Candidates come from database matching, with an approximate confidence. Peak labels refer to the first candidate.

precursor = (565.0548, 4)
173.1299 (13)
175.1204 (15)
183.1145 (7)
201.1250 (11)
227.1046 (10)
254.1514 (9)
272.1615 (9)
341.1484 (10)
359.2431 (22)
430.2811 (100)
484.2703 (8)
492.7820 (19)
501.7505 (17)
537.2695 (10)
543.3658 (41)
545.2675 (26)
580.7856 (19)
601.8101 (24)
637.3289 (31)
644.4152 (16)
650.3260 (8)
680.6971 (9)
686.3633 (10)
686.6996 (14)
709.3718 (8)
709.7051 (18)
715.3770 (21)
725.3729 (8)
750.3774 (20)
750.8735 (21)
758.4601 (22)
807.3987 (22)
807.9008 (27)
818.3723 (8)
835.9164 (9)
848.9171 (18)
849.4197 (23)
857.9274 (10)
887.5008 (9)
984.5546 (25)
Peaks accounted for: 175.1204 = y1 +R; 359.2431 = y3 +AI; 430.2811 = y4 +A; 543.3658 = y5 +L; 644.4152 = y6 +T; 758.4601 = y7 +N; 887.5008 = y8 +E; 984.5546 = y9 +P; 492.7820 = y9(2+); 686.3633 = y20(3+); 715.3770 = y21(3+) +S; 201.1250 = b2 +IS; 272.1615 = b3 +A; 601.8101 = b12(2+); 637.3289 = b13(2+) +A; 750.3774 = b15(2+) +PE; 807.3987 = b16(2+) +N; 857.9274 = b17(2+) +T; 484.2703 = y9-NH3(2+); 183.1145 = b2-H2O; 254.1514 = b3-H2O; 848.9171 = b17-H2O(2+); 173.1299 = a2; 227.1046 = internal PE; 341.1484 = internal PEN; 686.6996 = y20(3+) M+1; 750.8735 = b15(2+) M+1; 807.9008 = b16(2+) M+1; 849.4197 = b17-H2O(2+) M+1
Plausible peptides:
1) ISAIAHRGGSHDAPENTLAAIR (near certain)
Modifications: none; Error: +7.9 ppm; Bonds covered: 12 of 21; Protein's organism: Homo sapiens; Neutral mass: 2256.190 Da; Residues the ladder does not order: I4-D12, A20-I21

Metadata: This sample is of Homo sapiens origin. Proteins were subjected to digestion with trypsin. Tandem mass spectra were obtained by HCD.